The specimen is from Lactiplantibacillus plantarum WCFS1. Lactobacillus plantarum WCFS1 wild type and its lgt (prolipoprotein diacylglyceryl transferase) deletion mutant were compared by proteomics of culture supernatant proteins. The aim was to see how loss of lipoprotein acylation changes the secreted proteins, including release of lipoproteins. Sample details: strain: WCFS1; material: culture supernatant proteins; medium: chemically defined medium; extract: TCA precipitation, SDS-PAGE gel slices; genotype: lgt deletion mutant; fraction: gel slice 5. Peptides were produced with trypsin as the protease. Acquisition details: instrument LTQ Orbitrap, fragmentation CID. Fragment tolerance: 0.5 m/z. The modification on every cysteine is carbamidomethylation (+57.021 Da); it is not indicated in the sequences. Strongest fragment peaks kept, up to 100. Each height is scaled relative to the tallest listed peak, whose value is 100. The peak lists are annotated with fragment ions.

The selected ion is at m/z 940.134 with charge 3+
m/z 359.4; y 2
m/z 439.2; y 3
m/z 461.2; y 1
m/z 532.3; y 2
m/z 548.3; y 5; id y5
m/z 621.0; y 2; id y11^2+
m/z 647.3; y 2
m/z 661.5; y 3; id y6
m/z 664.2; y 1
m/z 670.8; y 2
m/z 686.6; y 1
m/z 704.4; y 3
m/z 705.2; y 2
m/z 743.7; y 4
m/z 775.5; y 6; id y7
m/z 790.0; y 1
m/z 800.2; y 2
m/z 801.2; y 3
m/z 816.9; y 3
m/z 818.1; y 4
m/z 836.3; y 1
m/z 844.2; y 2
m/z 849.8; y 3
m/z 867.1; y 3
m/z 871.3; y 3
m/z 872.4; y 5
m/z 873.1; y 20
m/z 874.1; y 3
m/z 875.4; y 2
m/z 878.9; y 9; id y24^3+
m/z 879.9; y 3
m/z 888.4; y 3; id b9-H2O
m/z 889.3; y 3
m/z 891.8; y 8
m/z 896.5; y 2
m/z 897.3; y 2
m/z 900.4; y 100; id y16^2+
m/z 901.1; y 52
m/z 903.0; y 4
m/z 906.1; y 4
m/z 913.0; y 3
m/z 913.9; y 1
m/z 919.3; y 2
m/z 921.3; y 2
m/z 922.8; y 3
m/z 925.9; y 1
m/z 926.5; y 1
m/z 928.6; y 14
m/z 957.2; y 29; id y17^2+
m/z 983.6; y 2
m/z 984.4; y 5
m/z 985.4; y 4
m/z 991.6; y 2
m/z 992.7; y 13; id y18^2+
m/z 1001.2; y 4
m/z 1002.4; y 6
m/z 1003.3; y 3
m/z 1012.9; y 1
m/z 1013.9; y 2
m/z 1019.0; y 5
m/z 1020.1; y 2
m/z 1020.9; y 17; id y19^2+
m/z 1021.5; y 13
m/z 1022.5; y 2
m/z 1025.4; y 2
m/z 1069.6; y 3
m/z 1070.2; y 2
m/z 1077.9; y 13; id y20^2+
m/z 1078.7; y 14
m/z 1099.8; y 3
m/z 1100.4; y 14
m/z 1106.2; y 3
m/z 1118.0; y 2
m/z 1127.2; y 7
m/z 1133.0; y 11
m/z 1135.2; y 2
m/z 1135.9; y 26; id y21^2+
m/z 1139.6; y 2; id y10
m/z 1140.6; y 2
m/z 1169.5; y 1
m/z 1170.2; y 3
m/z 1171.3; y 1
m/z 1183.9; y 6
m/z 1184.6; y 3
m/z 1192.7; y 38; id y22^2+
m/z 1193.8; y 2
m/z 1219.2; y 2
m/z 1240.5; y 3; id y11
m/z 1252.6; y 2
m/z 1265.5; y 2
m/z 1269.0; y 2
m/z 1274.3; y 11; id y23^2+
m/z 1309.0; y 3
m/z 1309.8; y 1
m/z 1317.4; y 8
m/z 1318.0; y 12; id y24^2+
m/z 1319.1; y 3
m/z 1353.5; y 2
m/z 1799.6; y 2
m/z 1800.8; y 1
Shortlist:
  IASYNDNGAIPSEFVTHQVNISANEK - 99%
Calculated mass: 2817.3570 Da
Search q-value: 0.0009
Protein match: Adherence protein, chitin-binding domain (lp_1697, F9UP60)
Species: Lactiplantibacillus plantarum
Neutral mass: 2817.380 Da
Residues whose order the peaks leave open: I1-A2, P11-V15, H17-V19, S22-K26